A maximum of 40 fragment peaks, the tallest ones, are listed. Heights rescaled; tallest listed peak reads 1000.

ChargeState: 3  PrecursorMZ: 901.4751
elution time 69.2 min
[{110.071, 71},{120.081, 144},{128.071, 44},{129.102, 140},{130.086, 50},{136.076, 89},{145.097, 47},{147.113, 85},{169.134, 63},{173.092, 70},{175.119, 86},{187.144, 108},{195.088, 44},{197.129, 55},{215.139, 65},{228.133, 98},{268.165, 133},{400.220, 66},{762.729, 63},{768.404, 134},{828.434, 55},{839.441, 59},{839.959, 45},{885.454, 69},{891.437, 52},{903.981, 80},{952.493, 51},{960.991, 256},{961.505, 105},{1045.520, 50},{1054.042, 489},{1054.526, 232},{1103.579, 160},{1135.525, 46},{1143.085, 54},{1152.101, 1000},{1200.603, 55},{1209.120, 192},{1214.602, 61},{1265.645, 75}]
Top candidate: ATLNPVWNETFVFNLKPGDVERR 0.90
PTMs: none
Calculated monoisotopic mass: 2701.3976 Da
Share of listed intensity explained: 70%
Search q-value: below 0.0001
Order not fixed by the main ion series: A1-T2, E9-K16, P17-R22
Peaks accounted for:
m/z 120.081: imm(F)
m/z 145.097: a2
m/z 169.134: internal PV-CO
m/z 173.092: b2
m/z 175.119: y1
m/z 187.144: internal TL-CO
m/z 197.129: internal PV
m/z 215.139: internal TL
m/z 228.133: internal LN
m/z 268.165: b3-H2O
m/z 400.220: b4
m/z 828.434: y7
m/z 903.981: y15++
m/z 952.493: y16-NH3++
m/z 960.991: y16++
m/z 1045.520: y17-NH3++
m/z 1054.042: y17++
m/z 1103.579: y18++
m/z 1143.085: y19-H2O++
m/z 1152.101: y19++
m/z 1200.603: y20-NH3++
m/z 1209.120: y20++

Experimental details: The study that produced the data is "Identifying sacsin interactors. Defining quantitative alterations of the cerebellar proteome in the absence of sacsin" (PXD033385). The study covers Homo sapiens and Mus musculus. Recorded for this sample: strain: C57BL/6; material: cerebellum; genotype: Sacs knockout; extract: whole tissue lysate (8 M urea); method: Orbitrap Exploris 480. Proteolysis was carried out with trypsin. Acquired with HCD fragmentation.